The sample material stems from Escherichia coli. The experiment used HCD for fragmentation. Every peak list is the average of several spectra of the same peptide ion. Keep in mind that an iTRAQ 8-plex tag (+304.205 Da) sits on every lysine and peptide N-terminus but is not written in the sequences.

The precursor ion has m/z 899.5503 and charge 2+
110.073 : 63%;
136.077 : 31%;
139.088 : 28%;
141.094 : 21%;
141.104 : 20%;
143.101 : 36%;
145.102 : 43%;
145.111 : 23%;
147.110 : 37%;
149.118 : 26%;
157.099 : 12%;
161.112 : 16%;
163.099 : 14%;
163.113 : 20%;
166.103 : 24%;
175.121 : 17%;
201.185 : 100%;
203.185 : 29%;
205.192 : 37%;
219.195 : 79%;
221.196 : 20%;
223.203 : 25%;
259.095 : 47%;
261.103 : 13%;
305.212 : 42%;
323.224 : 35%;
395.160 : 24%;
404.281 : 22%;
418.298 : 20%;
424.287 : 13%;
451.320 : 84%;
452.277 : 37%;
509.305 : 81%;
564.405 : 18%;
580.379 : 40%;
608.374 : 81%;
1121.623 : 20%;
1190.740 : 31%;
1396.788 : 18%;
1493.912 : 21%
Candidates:
1) FGVPTVTDIIK [0.99]
Chemical formula: C70[13C]14H140N18[15N]2O22
Theoretical neutral mass: 1797.0861 Da
Explained intensity: 30%
Cleavages seen: 5 of 10
Identified fragments:
* 451.320 = y1
* 509.305 = b2
* 608.374 = b3
* 305.212 = cleaved tag
* 580.379 = a3
* 1190.740 = y8
* 1121.623 = b8
* 564.405 = y2
* 424.287 = a1